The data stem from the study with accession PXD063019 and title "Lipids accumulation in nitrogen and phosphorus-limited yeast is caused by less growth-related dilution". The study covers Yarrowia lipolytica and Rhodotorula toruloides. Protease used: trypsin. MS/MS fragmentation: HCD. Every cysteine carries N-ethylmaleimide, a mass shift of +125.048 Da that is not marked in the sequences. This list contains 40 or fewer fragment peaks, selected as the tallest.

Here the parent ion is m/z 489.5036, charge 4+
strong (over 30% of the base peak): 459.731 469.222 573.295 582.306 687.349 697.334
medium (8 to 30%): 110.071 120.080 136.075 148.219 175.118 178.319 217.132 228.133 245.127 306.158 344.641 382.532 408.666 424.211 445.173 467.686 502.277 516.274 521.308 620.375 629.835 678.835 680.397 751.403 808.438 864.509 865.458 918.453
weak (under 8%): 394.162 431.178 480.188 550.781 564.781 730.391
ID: PFITHHNALNLDLFM(ox)R [low, 45%]; alternatively PFITHHNALNLDLYMR [low, 45%]
Precursor neutral mass: 1953.985 Da
Interpreted peaks (first sequence):
110.071	Imm-H
120.080	Imm-F
175.118	y1
217.132	a2
228.133	LN internal
245.127	b2
382.532	b10+++
424.211	b7++
459.731	b8++
469.222	y3
516.274	b9++
564.781	b10-NH3++
573.295	b10++
582.306	y4
629.835	b11++
678.835	b12-NH3++
687.349	b12++
697.334	y5
918.453	b8